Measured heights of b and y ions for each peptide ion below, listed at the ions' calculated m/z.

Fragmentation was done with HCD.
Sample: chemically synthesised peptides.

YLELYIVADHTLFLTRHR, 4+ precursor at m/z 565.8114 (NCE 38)
[175.119, 56] y1
[277.155, 43] b2
[312.178, 15] y2
[406.197, 16] b3
[519.281, 9] b4
[522.309, 9] y8++
[590.839, 100] y9++
[648.352, 15] y10++
[683.871, 56] y11++
[733.405, 88] y12++
[789.947, 55] y13++
[871.478, 46] y14++
[928.021, 11] y15++

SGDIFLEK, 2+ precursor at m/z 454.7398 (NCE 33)
[145.061, 77] b2
[147.113, 65] y1
[260.088, 100] b3
[276.155, 64] y2
[373.172, 6] b4
[389.239, 63] y3
[520.240, 4] b5
[536.308, 100] y4
[649.392, 43] y5
[764.419, 38] y6
[821.440, 42] y7

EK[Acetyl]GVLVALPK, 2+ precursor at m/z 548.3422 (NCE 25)
[147.113, 2] y1
[244.166, 54] y2
[300.155, 20] b2
[357.177, 3] b3
[357.250, 13] y3
[428.287, 33] y4
[456.245, 4] b4
[483.821, 9] y9++
[527.355, 33] y5
[569.329, 2] b5
[640.439, 90] y6
[668.398, 2] b6
[739.508, 9] y7
[796.529, 100] y8
[852.519, 5] b8

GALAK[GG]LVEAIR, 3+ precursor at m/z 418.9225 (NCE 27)
[129.066, 8] b2
[175.119, 14] y1
[242.150, 10] b3
[278.166, 2] b5++
[288.203, 6] y2
[294.179, 4] y5++
[313.187, 5] b4
[359.240, 31] y3
[471.790, 19] y7++
[484.282, 2] b9++
[488.283, 100] y4
[507.309, 15] y8++
[555.325, 12] b5
[563.851, 11] y9++
[587.351, 40] y5
[668.409, 21] b6
[700.435, 33] y6
[767.477, 2] b7
[942.573, 2] y7

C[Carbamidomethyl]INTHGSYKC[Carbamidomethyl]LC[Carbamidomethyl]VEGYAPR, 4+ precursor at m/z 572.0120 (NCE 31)
[175.119, 9] y1
[253.640, 3] y4++
[272.172, 24] y2
[274.122, 17] b2
[313.639, 3] b5++
[342.150, 1] b6++
[343.209, 25] y3
[388.165, 3] b3
[445.538, 3] b11+++
[451.553, 3] y11+++
[498.881, 7] b12+++
[506.272, 16] y4
[531.245, 6] b9++
[563.294, 100] y5
[599.612, 8] y15+++
[611.261, 12] b10++
[626.271, 2] b5
[633.294, 1] y16+++
[667.803, 7] b11++
[671.309, 10] y17+++
[676.826, 6] y11++
[683.293, 1] b6
[692.336, 70] y6
[709.003, 5] y18+++
[747.818, 6] b12++
[770.325, 3] b7
[791.405, 22] y7
[797.352, 2] b13++
[830.385, 11] y14++
[890.384, 1] b15++
[898.914, 3] y15++
[933.388, 7] b8
[951.435, 11] y8
[1061.483, 3] b9
[1064.519, 3] y9
[1221.514, 1] b10
[1224.550, 3] y10

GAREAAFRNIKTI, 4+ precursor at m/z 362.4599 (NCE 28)
[129.066, 22] b2
[132.102, 57] y1
[143.087, 6] b3++
[207.608, 8] b4++
[233.150, 100] y2
[243.127, 14] b5++
[285.167, 50] b3
[287.156, 6] b8+++
[297.852, 3] y7+++
[361.245, 18] y3
[372.740, 9] y6++
[405.563, 4] b11+++
[414.210, 48] b4
[430.230, 7] b8++
[439.246, 20] b12+++
[440.258, 46] y11+++
[446.274, 83] y7++
[463.937, 36] y12+++
[481.793, 82] y8++
[485.247, 59] b5
[487.252, 20] b9++
[517.311, 10] y9++
[556.284, 6] b6
[607.841, 14] b11++

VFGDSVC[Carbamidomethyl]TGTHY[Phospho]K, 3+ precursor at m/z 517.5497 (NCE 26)
[147.113, 2] y1
[247.144, 13] b2
[304.166, 2] b3
[390.142, 3] y2
[473.678, 4] y7++
[523.212, 3] y8++
[527.201, 2] y3
[566.728, 12] y9++
[624.242, 8] y10++
[652.753, 100] y11++
[685.271, 4] y5
[726.287, 57] y12++
[786.318, 5] y6
[946.349, 10] y7

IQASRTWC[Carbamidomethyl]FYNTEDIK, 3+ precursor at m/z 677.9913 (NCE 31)
[147.113, 39] y1
[242.150, 41] b2
[260.197, 62] y2
[313.187, 4] b3
[375.224, 17] y3
[502.243, 1] b8++
[504.266, 8] y4
[556.320, 2] b5
[595.263, 1] y9++
[605.314, 12] y5
[657.368, 3] b6
[719.357, 23] y6
[764.854, 2] b12++
[816.877, 2] y12++
[843.447, 4] b7
[860.393, 15] y13++
[882.420, 21] y7
[895.912, 100] y14++
[943.431, 3] b15++
[959.941, 37] y15++
[1003.478, 6] b8
[1029.489, 12] y8
[1150.546, 4] b9
[1189.519, 7] y9
[1313.609, 2] b10
[1375.599, 2] y10

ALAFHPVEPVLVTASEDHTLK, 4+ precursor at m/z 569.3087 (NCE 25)
[147.113, 4] y1
[185.128, 31] b2
[256.166, 4] b3
[260.197, 2] y2
[361.245, 1] y3
[405.219, 2] y11+++
[415.206, 2] y7++
[450.725, 3] y8++
[470.593, 9] y13+++
[481.758, 5] b9++
[498.303, 2] y4
[501.249, 16] y9++
[531.293, 2] b10++
[540.293, 2] b5
[550.783, 7] y10++
[578.981, 3] y16+++
[587.835, 4] b11++
[607.325, 9] y11++
[613.330, 2] y5
[624.667, 12] y17+++
[656.859, 1] y12++
[673.690, 7] y18+++
[697.369, 100] y19+++
[705.385, 7] y13++
[735.063, 10] y20+++
[742.373, 3] y6
[769.907, 2] y14++
[819.441, 1] y15++
[829.405, 12] y7
[865.457, 7] b8
[867.967, 28] y16++
[900.442, 9] y8
[1001.490, 18] y9
[1061.578, 5] b10
[1100.558, 5] y10
[1174.662, 2] b11
[1213.642, 2] y11